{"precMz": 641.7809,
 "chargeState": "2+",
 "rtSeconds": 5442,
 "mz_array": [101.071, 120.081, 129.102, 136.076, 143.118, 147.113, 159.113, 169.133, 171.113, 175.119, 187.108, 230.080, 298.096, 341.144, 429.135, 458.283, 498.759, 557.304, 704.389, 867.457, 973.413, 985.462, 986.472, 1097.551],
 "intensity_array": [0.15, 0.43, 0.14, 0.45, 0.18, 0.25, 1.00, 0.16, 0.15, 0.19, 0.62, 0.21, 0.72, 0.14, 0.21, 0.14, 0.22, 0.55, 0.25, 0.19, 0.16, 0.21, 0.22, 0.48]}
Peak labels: b2+ (298.096); imm F (120.081); y1+ (147.113); y9+ 13C (986.472); b3+ (429.135); y9+ (985.462); y1-H2O+ (129.102)
Leading candidate: C[Carbamidomethyl]HMISASSFDK (confidence 90%)
Mods: carbamidomethylation on C1; Chemical formula: C53H83N15O18S2; Precursor error: -0.7 ppm; Matched intensity: 29%; Cleavages seen: 3 of 10; From protein: Delta carbonic anhydrase (deltaCA, W8VUA7); Position in protein: 355-365; Residues whose order the peaks leave open: C1-H2, I4-D10

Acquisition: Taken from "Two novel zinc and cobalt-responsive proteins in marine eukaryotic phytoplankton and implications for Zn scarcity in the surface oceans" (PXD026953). Recorded for this sample: organism: Thalassiosira pseudonana; strain: CCMP1335; material: whole cells; treatment: zinc added (no cobalt); time: log phase; medium: EDTA-buffered trace metal seawater medium. Protease used: trypsin. Instrument used: Q Exactive.